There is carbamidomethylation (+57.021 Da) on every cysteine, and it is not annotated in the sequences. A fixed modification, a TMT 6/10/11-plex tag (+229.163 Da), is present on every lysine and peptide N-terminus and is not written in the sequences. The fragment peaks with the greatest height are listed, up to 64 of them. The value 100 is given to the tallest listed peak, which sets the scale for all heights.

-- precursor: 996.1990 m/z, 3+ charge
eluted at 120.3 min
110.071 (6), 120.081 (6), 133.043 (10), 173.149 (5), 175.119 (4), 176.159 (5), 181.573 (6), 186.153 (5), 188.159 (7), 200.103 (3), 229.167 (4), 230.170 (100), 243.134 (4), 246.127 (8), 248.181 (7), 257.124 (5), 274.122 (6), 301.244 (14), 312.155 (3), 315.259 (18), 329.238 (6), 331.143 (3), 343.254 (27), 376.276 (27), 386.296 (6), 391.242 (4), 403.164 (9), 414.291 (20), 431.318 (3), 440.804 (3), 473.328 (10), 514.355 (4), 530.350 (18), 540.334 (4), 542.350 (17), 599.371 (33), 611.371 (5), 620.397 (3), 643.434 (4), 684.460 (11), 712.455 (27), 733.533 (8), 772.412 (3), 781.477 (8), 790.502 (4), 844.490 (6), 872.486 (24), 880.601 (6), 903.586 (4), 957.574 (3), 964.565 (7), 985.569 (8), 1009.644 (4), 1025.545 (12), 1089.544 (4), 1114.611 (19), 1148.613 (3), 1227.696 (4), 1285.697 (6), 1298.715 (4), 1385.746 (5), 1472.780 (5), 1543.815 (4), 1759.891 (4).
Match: LAQGICLELSEASSCEEFKK
Probability correct: 0.99
Also possible: none close
Chemical formula: C121[13C]12H219N28[15N]3O41S2
Calculated mass: 2985.5760 Da
Intensity explained: 73%
Bond coverage: 17 of 19
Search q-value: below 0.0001
Observed mass: 2985.575 Da
Residues the ladder does not order: S10-E11, C15-E16
Fragment ions: 230.170 cleaved tag, 599.371 b4, 343.254 b1, 376.276 y1, 712.455 b5, 872.486 b6, 414.291 b2, 1114.611 b8, 315.259 a1, 542.350 b3, 684.460 a5, 133.043 C(cam) immonium, 403.164 internal-CLE, 733.533 y2, 985.569 b7, 246.127 internal-IC-CO, 274.122 internal-IC, 880.601 y3, 844.490 a6, 120.081 F immonium, 386.296 a2, 1472.780 y8, 257.124 internal-AQG, 1385.746 y7, 1759.891 y11, 1009.644 y4, 514.355 a3, 243.134 internal-LE, 1543.815 y9, 1227.696 b9, 1298.715 y6, 957.574 a7, 200.103 internal-AQ, 331.143 internal-GIC, 440.804 y3++, 772.412 y9++

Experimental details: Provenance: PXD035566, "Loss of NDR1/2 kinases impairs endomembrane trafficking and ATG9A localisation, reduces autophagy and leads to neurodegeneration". The origin of the sample is Mus musculus. Conditions of this sample: strain: C57BL/6J background; material: hippocampus; time: postnatal day 20; extract: total proteome (phospho-enrichment flow-through), high-pH reversed-phase fraction; tmt mix: 5 control and 5 Ndr1/2 double knockout hippocampi; fraction: high-pH fraction 4. The protein sample was treated with trypsin for digestion. The peptide ions were fragmented by HCD; the mass spectrometer was Orbitrap Eclipse.